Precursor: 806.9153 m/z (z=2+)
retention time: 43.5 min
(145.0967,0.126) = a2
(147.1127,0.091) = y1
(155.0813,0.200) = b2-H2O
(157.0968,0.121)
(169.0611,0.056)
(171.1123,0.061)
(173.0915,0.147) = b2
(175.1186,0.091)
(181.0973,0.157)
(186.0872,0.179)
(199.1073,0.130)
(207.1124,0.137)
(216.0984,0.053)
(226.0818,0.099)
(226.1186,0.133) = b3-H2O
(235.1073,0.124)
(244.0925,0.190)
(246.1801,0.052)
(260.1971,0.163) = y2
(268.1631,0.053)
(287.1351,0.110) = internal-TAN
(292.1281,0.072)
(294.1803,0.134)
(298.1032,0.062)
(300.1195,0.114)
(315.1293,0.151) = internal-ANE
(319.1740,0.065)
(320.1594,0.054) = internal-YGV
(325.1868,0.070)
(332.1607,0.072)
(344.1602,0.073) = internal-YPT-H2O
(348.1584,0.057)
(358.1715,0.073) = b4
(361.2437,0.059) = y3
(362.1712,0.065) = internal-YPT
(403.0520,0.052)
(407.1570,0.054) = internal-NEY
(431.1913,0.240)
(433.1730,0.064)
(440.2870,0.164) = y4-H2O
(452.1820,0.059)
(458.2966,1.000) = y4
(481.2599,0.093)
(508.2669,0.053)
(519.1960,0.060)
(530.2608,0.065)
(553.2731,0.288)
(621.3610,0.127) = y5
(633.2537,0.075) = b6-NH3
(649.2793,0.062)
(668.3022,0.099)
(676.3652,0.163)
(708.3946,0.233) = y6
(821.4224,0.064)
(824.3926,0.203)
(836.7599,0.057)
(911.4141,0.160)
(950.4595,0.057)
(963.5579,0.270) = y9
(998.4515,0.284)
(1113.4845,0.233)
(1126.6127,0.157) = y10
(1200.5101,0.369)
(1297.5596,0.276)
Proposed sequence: ATANEYGVVSYPTIK
Estimated confidence: almost certain
Competing matches: -
Modifications: none | Chemical formula: C73H113N17O24 | Error: +1.0 ppm | Intensity explained: 41% | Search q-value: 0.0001 | Source protein: protein disulfide-isomerase (MMYC01_203543, A0A175WBI8) | Residues: 207-221 | Protein's organism: Madurella mycetomatis

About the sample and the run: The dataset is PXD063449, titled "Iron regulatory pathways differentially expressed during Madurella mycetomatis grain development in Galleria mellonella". The sample comes from Madurella mycetomatis. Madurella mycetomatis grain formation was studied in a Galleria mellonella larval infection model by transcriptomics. Conditions of this sample: strain: MM55; material: mycelia; treatment: iron limitation; time: 7 days; medium: iron-deplete yeast nitrogen base with glucose and glutamine, pH 6.5; extract: SDS lysate, FASP tryptic digest. The proteins were cleaved with trypsin. Instrument = Q Exactive; fragmentation = HCD.